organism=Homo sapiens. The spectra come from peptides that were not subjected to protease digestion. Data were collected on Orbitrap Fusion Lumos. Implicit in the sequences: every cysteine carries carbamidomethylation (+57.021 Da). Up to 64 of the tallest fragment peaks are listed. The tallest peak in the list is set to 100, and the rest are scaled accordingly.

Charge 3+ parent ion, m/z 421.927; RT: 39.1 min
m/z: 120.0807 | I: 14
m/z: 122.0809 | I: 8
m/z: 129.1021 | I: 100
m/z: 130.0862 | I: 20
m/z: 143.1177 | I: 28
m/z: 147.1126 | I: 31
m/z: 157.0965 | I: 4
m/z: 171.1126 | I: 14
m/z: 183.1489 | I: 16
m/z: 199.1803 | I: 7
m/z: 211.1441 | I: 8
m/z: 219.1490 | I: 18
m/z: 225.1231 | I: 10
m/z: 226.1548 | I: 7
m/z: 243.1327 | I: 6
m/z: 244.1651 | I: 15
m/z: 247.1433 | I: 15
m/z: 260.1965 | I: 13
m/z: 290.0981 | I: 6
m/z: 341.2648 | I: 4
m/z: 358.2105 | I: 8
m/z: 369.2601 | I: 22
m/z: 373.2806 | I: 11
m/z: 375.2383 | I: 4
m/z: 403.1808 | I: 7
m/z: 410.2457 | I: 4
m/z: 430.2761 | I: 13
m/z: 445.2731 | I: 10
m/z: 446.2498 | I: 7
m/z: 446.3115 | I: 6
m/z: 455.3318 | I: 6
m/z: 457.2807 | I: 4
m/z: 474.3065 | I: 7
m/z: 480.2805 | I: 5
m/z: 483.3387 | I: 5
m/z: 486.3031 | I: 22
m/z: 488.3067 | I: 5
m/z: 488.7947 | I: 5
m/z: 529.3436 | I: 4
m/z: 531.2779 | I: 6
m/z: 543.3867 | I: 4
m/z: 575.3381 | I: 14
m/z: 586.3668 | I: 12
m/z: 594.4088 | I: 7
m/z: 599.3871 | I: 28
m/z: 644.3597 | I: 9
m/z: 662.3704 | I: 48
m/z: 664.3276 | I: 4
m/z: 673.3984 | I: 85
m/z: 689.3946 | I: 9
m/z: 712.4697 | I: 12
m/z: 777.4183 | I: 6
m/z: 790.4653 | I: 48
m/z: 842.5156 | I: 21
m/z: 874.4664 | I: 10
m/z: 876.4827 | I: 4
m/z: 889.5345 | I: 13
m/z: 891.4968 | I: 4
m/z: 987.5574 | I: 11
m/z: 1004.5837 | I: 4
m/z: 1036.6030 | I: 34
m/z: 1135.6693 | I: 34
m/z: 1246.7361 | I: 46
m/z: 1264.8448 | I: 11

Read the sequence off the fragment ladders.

The precursor appears at m/z 421.927 with charge 3+; its neutral mass is 1262.759 Da.

Here is the y series, read from the C-terminus and starting from water plus a proton (19.018):
y1 147.1126: +128.0948 = K
y2 260.1965: +113.0839 = L/I
y3 373.2806: +113.0841 = L/I
y4 488.3067: +115.0261 = D
y5 575.3381: +87.0314 = S
y6 662.3704: +87.0323 = S
y7 790.4653: +128.0949 = K
y8 889.5345: +99.0692 = V
y9 1036.6030: +147.0685 = F
y10 1135.6693: +99.0663 = V
Between the last y ion and the whole peptide (MH+): 128.10 = K

The b ions, taken from the N-terminus, build up from a proton (1.007):
b ion 375.2383: +374.2310 = an unassigned stretch
b ion 474.3065: +99.0682 = V
b ion 891.4968: +417.1903 = an unassigned stretch
b ion 1004.5837: +113.0869 = L/I
End of the b ladder to MH+ - H2O: 241.17 = a mass that would fit K + L/I

Matched to KVFVKSSDLLK, 1262.760 Da calc. Telling L from I takes more than these masses.

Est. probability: 0.99
Explained peaks:
Imm-F 120.0807
y(1)-H2O 129.1021
y(1)-NH3 130.0862
y(1) 147.1126
b(2)-NH3 211.1441
y(2) 260.1965
internal SSD 290.0981
b(3)-NH3 358.2105
y(3) 373.2806
b(3) 375.2383
internal SSDL 403.1808
y(8)++ 445.2731
b(8)++ 446.2498
a(4) 446.3115
b(4)-NH3 457.2807
b(4) 474.3065
y(4) 488.3067
y(5) 575.3381
y(6)-H2O 644.3597
y(6) 662.3704
y(7) 790.4653
b(8)-NH3 874.4664
y(8) 889.5345
b(8) 891.4968
b(9)-NH3 987.5574
b(9) 1004.5837
y(9) 1036.6030
y(10) 1135.6693